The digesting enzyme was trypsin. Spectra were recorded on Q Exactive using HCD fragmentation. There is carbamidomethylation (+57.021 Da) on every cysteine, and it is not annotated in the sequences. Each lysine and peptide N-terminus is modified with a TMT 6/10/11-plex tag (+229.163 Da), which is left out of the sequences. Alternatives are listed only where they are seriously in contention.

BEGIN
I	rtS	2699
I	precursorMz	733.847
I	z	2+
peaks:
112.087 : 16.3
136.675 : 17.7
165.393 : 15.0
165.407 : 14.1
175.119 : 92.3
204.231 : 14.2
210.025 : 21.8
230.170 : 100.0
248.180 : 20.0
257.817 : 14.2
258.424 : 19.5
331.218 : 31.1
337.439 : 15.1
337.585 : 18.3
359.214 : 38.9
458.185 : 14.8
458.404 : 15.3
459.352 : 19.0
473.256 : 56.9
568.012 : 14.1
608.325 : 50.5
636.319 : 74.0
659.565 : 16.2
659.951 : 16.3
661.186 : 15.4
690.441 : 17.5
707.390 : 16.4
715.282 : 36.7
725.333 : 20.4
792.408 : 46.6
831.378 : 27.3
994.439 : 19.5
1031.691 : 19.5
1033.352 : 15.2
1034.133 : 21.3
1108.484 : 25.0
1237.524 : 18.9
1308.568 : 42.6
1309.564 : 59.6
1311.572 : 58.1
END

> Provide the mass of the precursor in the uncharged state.
1465.679 Da, i.e. (m/z − 1.00728) × 2.

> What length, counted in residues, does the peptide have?
Residues: 10.

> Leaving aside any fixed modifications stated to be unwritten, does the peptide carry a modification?
No modification to report.

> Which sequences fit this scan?
* ENYVGPNCER	almost certain, 99%

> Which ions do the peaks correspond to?
230.170: whole tag | 175.119: y1 | 636.319: b3 | 473.256: b2 | 608.325: a3 | 792.408: b5 | 359.214: b1 | 715.282: y6-17 | 331.218: a1 | 831.378: y7 | 1108.484: y9 | 725.333: parent-17^2 | 994.439: y8 | 112.087: immonium R-17

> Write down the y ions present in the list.
y1, y7, y8 and y9.

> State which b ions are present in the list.
b1, b2, b3 and b5.

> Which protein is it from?
Laminin subunit alpha-4 (Lama4, P97927), residues 159 to 168.

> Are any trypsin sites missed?
None were missed.